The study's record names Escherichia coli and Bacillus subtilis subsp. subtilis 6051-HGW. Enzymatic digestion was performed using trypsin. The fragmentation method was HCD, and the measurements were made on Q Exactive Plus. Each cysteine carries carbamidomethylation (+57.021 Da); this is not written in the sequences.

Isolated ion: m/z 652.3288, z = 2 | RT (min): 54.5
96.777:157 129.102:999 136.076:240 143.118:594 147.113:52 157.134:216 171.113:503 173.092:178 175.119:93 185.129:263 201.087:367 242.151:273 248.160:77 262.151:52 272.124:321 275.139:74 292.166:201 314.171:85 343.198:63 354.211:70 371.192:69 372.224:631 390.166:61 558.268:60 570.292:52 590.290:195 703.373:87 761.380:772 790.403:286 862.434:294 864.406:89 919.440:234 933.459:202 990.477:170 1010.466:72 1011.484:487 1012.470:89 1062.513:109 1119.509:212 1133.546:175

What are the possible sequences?
IAEAESLQAESR
Match confidence: confident

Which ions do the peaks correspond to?
- AEA internal, 272.12
- y7, 790.40
- b2, 185.13
- y8, 919.44
- a2, 157.13
- y5, 590.29
- y9, 990.48
- y1, 175.12
- y6, 703.37
- b3, 314.17
- y2, 262.15
Another precursor seems to contribute: AVAEATPYEPAGK (2+), giving y1 147.11, b2 171.11, b3 242.15, b4 371.19, y4 372.22, y7 761.38, y8 862.43, y10 1062.51, y11 1133.55